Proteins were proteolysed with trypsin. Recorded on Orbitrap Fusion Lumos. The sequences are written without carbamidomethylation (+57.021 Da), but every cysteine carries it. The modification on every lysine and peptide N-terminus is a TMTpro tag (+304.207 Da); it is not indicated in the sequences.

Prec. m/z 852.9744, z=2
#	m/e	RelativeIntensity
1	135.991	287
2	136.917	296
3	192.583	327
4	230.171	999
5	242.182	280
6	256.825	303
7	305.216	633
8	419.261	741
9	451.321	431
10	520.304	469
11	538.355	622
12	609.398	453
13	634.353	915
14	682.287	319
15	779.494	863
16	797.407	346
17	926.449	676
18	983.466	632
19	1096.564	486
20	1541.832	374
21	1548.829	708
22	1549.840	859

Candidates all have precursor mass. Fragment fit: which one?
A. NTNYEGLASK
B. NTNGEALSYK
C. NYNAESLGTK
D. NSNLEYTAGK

The answer is NTNYEGLASK, option A. In terms of matched b and y ions, the counts are 11 for A, 4 for B, 5 for C and 2 for D.

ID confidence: 0.99
Marked peaks: 634.353 [b3]; 779.494 [y5]; 419.261 [b1]; 926.449 [b5]; 305.216 [tag ion]; 983.466 [b6]; 538.355 [y2]; 1096.564 [b7]; 520.304 [b2]; 609.398 [y3]; 451.321 [y1]; 797.407 [b4]